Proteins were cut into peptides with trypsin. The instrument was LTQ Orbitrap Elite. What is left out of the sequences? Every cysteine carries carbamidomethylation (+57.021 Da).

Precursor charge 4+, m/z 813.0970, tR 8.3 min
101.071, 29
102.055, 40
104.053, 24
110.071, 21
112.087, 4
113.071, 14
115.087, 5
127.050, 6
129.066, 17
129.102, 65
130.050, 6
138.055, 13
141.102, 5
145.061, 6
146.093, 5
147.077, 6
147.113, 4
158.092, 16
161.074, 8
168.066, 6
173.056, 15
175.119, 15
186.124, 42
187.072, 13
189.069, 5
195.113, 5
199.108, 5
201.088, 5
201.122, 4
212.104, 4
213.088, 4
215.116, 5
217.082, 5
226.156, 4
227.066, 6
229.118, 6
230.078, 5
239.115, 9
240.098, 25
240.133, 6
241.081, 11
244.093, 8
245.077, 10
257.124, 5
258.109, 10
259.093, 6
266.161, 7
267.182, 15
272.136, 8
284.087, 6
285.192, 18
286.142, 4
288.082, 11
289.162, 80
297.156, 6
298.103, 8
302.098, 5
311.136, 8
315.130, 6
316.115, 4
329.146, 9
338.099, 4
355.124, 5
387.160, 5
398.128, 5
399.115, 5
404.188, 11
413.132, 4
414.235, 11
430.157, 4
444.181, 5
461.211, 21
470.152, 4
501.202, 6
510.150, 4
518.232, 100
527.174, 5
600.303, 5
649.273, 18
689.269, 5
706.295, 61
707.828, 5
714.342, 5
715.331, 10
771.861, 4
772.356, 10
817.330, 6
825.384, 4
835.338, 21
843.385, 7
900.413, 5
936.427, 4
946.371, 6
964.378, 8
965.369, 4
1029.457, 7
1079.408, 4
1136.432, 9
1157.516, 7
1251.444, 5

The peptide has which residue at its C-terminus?
Arginine, i.e. R.

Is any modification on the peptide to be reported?
Nope.

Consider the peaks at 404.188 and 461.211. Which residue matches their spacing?
The difference is 57.023, which corresponds to glycine (G), residue mass 57.021.

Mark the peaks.
m/z 175.119: y1 +R
m/z 289.162: y3 +GG
m/z 404.188: y4 +D
m/z 461.211: y5 +G
m/z 518.232: y6 +G
m/z 649.273: y7 +M
m/z 706.295: y8 +G
m/z 835.338: y9 +E
m/z 964.378: y10 +E
m/z 1079.408: y11 +D
m/z 1136.432: y12 +G
m/z 186.124: b2 +GK
m/z 285.192: b3 +V
m/z 414.235: b4 +E
m/z 600.303: b6 +GE
m/z 715.331: b7 +D
m/z 772.356: b8 +G
m/z 843.385: b9 +A
m/z 900.413: b10 +G
m/z 1029.457: b11 +E
m/z 1157.516: b12 +Q
m/z 707.828: b14 2+ +KE
m/z 771.861: b15 2+ +Q
m/z 158.092: y1-NH3
m/z 215.116: y2-NH3
m/z 272.136: y3-NH3
m/z 387.160: y4-NH3
m/z 444.181: y5-NH3
m/z 501.202: y6-NH3
m/z 689.269: y8-NH3
m/z 817.330: y9-H2O
m/z 946.371: y10-H2O
m/z 267.182: b3-H2O
m/z 199.108: b4-NH3 2+
m/z 825.384: b9-H2O
m/z 129.066: internal GA
m/z 145.061: internal DG-CO
m/z 161.074: internal GM-CO
m/z 173.056: internal DG
m/z 187.072: internal EG
m/z 189.069: internal GM
m/z 201.088: internal AE
m/z 201.122: internal VE-CO
m/z 217.082: internal ED-CO
m/z 227.066: internal ED-H2O
m/z 229.118: internal VE
m/z 230.078: internal GGD
m/z 240.098: internal EQ-H2O
m/z 241.081: internal EE-H2O
m/z 244.093: internal QD
m/z 245.077: internal ED
m/z 257.124: internal QQ
m/z 258.109: internal EQ
m/z 259.093: internal EE
m/z 284.087: internal GED-H2O
m/z 286.142: internal VEG
m/z 288.082: internal DGD
m/z 298.103: internal EGE-H2O
m/z 302.098: internal GED
m/z 311.136: internal EQA-H2O
m/z 315.130: internal GEQ
m/z 316.115: internal EGE
m/z 329.146: internal EQA
m/z 101.071: immonium Q
m/z 102.055: immonium E
m/z 104.053: immonium M
m/z 112.087: immonium R-NH3

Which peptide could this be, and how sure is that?
GKVEGEDGAGEQKEQAEQQDGDEEGMGGDGGR, near certain

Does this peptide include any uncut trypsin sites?
Yes, 2: after K2 and K13.

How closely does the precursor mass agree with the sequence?
The deviation from the calculated m/z of 813.0922 is +5.9 ppm.

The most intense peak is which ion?
At m/z 518.232 the ion is y6, which denotes the last 6 residues (GGDGGR), charge 1+.